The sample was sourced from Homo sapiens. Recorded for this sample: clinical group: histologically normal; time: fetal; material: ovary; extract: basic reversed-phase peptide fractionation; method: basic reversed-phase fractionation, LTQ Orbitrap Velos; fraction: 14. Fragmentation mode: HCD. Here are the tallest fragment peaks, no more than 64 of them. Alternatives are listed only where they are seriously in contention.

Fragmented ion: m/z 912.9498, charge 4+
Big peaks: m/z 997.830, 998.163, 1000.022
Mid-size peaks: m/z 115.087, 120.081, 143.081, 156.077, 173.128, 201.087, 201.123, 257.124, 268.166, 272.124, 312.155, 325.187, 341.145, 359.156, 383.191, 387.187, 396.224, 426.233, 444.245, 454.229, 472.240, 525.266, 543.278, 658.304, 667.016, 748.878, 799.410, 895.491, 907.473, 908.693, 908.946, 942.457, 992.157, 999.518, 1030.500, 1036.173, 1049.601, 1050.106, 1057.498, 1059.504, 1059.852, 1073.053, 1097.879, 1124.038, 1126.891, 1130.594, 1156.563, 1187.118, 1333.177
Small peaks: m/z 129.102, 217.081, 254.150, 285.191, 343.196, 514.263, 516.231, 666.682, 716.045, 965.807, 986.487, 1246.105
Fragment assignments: 115.087 -> a_2, 120.081 -> Imm-F, 143.081 -> b_2, 156.077 -> y_1, 173.128 -> int SL-CO, 201.087 -> int AE, 201.123 -> int SL, 217.081 -> int ES, 257.124 -> y_2, 268.166 -> int PGL, 272.124 -> b_3, 341.145 -> b_4-H2O, 359.156 -> b_4, 387.187 -> int SLAD, 444.245 -> a_5, 454.229 -> b_5-H2O, 472.240 -> b_5, 514.263 -> y_4, 525.266 -> b_6-H2O, 543.278 -> b_6, 658.304 -> b_7, 666.682 -> y_17^3, 667.016 -> y_17^3 iso1, 799.410 -> y_6, 908.693 -> p-NH3^4, 908.946 -> p-NH3^4 iso1, 997.830 -> y_25^3, 999.518 -> y_17^2, 1000.022 -> y_17^2 iso1, 1036.173 -> y_26^3, 1057.498 -> y_8, 1059.852 -> y_27^3, 1073.053 -> y_18^2, 1124.038 -> b_21^2, 1156.563 -> y_9
Proposed peptide: AAESLADPTEYENLFPGLKEAFVVEEWVKETH
P(correct): 0.90
Lower-ranked matches: none
Calculated monoisotopic mass: 3647.7672 Da; Taxon: Homo sapiens; Measured neutral mass: 3647.770 Da; Residues whose order the peaks leave open: P8-L14, P16-A21, F22-V23, W27-V28, K29-E30